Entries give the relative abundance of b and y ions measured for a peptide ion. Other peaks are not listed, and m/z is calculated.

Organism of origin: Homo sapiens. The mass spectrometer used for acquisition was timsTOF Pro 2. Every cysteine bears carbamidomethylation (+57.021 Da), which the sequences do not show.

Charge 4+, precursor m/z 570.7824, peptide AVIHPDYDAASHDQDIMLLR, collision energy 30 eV
    1227.615  140 (y(10))
    1140.583  312 (y(9))
    1055.505  223 (y(18) 2+)
    1053.502  395 (b(19) 2+)
    1053.500  172 (b(10))
    1003.524  407 (y(8))
    998.963  433 (y(17) 2+)
    982.463  445 (b(9))
    930.433  859 (y(16) 2+)
    911.426  299 (b(8))
    888.497  299 (y(7))
    881.907  757 (y(15) 2+)
    824.393  604 (y(14) 2+)
    818.355  611 (b(15) 2+)
    796.399  375 (b(7))
    760.842  516 (b(14) 2+)
    760.439  350 (y(6))
    742.862  477 (y(13) 2+)
    696.813  636 (b(13) 2+)
    685.348  623 (y(12) 2+)
    649.830  445 (y(11) 2+)
    645.412  185 (y(5))
    633.336  420 (b(6))
    614.311  547 (y(10) 2+)
    570.795  999 (y(9) 2+)
    570.770  267 (b(11) 2+)
    532.328  458 (y(4))
    527.254  337 (b(10) 2+)
    456.217  388 (b(8) 2+)
    421.256  439 (b(4))
    401.287  636 (y(3))
    288.203  840 (y(2))

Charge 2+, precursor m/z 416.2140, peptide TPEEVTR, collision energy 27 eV
    730.373  343 (y(6))
    633.320  999 (y(5))
    556.261  55 (b(5))
    504.278  194 (y(4))
    375.235  109 (y(3))
    328.150  126 (b(3))
    276.167  90 (y(2))

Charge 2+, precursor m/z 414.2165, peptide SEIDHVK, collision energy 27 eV
    740.394  227 (y(6))
    681.320  64 (b(6))
    611.351  999 (y(5))
    582.252  111 (b(5))
    498.267  304 (y(4))
    383.240  439 (y(3))
    330.166  75 (b(3))
    246.181  159 (y(2))
    217.082  326 (b(2))

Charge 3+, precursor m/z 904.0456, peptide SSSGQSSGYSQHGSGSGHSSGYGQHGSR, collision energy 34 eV
    1196.506  576 (y(24) 2+)
    1172.519  729 (y(11))
    1035.460  486 (y(10))
    925.370  720 (b(20) 2+)
    861.396  495 (y(8))
    759.327  612 (y(16) 2+)
    687.301  999 (y(14) 2+)
    615.274  603 (y(12) 2+)
    474.718  468 (y(9) 2+)

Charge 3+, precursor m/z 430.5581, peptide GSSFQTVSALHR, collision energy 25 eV
    911.506  215 (y(8))
    783.447  191 (y(7))
    682.399  206 (y(6))
    616.823  167 (y(11) 2+)
    608.267  63 (b(6))
    583.331  999 (y(5))
    573.307  117 (y(10) 2+)
    529.791  152 (y(9) 2+)
    496.299  212 (y(4))
    456.257  240 (y(8) 2+)
    425.262  167 (y(3))
    392.227  180 (y(7) 2+)
    312.178  206 (y(2))
    292.169  189 (y(5) 2+)
    248.653  160 (y(4) 2+)

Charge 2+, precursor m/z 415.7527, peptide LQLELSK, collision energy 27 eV
    717.414  872 (y(6))
    589.356  999 (y(5))
    484.277  364 (b(4))
    476.271  576 (y(4))
    347.229  643 (y(3))
    242.150  601 (b(2))
    234.145  855 (y(2))

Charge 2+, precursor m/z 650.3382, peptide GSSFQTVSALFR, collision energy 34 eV
    1155.616  108 (y(10))
    1068.584  102 (y(9))
    978.489  73 (b(10))
    921.515  631 (y(8))
    865.405  14 (b(9))
    794.368  25 (b(8))
    793.457  999 (y(7))
    707.336  43 (b(7))
    692.409  593 (y(6))
    608.267  120 (b(6))
    593.341  845 (y(5))
    507.220  81 (b(5))
    506.309  157 (y(4))
    435.271  137 (y(3))
    379.161  42 (b(4))
    322.187  171 (y(2))

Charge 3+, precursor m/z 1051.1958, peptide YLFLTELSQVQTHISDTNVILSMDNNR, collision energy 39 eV
    1438.216  818 (y(25) 2+)
    1364.682  676 (y(24) 2+)
    1322.699  232 (b(11))
    1308.140  656 (y(23) 2+)
    1257.616  313 (y(22) 2+)
    1208.642  232 (b(21) 2+)
    1175.584  666 (y(10))
    1152.099  282 (b(20) 2+)
    1136.553  949 (y(20) 2+)
    1095.572  484 (b(9))
    1095.557  494 (b(19) 2+)
    1061.541  414 (y(9))
    1046.023  464 (b(18) 2+)
    1029.008  626 (y(18) 2+)
    979.473  596 (y(17) 2+)
    967.513  555 (b(8))
    962.472  626 (y(8))
    880.482  989 (b(7))
    849.388  333 (y(7))
    780.906  626 (b(13) 2+)
    767.397  293 (b(6))
    736.304  999 (y(6))
    649.272  474 (y(5))
    638.355  424 (b(5))
    537.307  928 (b(4))
    518.232  282 (y(4))
    424.223  565 (b(3))
    277.155  494 (b(2))